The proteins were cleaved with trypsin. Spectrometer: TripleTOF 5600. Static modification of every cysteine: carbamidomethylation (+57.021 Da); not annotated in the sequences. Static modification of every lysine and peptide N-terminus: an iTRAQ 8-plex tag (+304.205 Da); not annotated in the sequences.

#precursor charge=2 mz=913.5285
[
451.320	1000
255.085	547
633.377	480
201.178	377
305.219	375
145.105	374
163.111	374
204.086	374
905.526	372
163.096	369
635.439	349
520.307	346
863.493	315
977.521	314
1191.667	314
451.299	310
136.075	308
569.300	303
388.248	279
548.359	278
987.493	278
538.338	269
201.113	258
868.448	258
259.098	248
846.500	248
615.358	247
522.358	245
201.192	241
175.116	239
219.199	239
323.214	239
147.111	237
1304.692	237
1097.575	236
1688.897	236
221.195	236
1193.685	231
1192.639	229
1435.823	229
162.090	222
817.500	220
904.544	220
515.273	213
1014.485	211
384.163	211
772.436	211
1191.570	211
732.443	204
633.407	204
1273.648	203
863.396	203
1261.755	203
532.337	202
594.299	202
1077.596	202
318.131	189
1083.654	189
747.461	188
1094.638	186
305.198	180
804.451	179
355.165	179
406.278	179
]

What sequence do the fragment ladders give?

The precursor's neutral mass is 1825.042 Da, given m/z 913.5285 and charge 2+.

Starting from water plus a proton (19.018), the y series reads from the C-terminus:
y1 451.320: +432.302 = K(+304.21)
y2 522.358: +71.038 = A
y3 635.439: +113.081 = L/I
y 1193.685: +558.246 = a gap, not read here
The gap from the last y ion to the whole peptide (MH+) is 632.36, which corresponds to a gap, not read here

b ions in order from the N-terminus, measured from a proton (1.007):
b2 520.307: +519.300 = a gap, perhaps N + T, or Q + S, after taking off the terminal +304.21
b3 633.377: +113.070 = L/I
b4 732.443: +99.066 = V
b5 846.500: +114.057 = N
b6 977.521: +131.021 = M

The complement of y 635.439 lies 214.10 from b 977.521: a gap, perhaps D + V

Sequence with mass gaps: [gap 519.300]LVNM[gap 214.10]LAK. Mass does not tell L from I, so L stands for either.

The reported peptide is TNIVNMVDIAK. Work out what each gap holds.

519.300: (itraq8)-TN, 519.296 by calculation
214.10: VD, 214.095 by calculation
Peptide mass: 1825.059 Da (calculated).

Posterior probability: 0.99
Peak assignments: 451.32 = y1, 522.36 = y2, 635.44 = y3, 1094.64 = y7, 1193.69 = y8, 520.31 = b2, 633.38 = b3, 732.44 = b4, 846.50 = b5, 977.52 = b6, 1077.60 = y7-NH3, 904.54 = precursor-H2O 2+